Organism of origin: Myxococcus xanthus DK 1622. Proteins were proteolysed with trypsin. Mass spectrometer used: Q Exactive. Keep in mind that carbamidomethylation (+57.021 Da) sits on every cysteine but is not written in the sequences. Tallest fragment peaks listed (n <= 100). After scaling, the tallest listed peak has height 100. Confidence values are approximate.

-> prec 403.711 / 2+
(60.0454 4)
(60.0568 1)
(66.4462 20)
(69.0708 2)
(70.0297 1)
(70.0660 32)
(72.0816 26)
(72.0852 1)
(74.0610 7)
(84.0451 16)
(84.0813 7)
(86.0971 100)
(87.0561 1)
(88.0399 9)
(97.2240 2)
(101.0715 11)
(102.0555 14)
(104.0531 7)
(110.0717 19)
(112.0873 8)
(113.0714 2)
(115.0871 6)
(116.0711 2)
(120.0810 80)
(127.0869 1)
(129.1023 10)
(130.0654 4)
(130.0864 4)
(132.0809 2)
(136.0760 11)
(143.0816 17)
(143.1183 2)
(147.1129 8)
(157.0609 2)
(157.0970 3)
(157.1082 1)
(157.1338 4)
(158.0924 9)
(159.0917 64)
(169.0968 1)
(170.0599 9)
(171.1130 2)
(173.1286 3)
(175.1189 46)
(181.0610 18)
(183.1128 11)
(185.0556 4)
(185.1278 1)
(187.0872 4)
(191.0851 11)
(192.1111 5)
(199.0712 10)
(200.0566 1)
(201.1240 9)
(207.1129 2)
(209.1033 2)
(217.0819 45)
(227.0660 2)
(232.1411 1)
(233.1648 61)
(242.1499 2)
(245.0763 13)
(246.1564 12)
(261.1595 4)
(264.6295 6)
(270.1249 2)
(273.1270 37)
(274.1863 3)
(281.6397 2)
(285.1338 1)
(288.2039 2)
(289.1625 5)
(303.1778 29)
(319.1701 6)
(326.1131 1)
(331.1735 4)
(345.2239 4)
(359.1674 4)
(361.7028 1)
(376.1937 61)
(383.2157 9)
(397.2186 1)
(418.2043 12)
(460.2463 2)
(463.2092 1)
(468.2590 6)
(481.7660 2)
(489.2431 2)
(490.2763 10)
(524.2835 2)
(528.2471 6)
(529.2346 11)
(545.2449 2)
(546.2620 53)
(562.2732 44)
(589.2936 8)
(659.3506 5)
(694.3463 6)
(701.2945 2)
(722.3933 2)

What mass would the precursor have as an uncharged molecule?
805.407 Da [(m/z − 1.00728) × 2].

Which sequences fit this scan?
FIQDGAR
Assignment confidence: very likely, 95%

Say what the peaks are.
imm Q-NH3 (84.0451), imm L/I (86.0971), imm D (88.0399), imm Q (101.0715), imm R-NH3 (112.0873), imm F (120.0810), y1-H2O+ (157.1082), y1-NH3+ (158.0924), y1+ (175.1189), a2+ (233.1648), y2+ (246.1564), b2+ (261.1595), y5-H2O++ (264.6295), y3+ (303.1778), y4+ (418.2043), y5-H2O+ (528.2471), y5-NH3+ (529.2346), y5+ (546.2620), y6+ (659.3506)

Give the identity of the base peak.
That's imm L/I at m/z 86.0971, in other words the immonium ion of leucine or isoleucine.

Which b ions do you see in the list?
b2.

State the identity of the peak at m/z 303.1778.
m/z 303.1778 is assigned as y3+, that is, the last 3 residues (GAR), charge 1+.

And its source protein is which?
Oxidoreductase, short chain dehydrogenase/reductase family (MXAN_6869, Q1CX87), residues 20 to 26.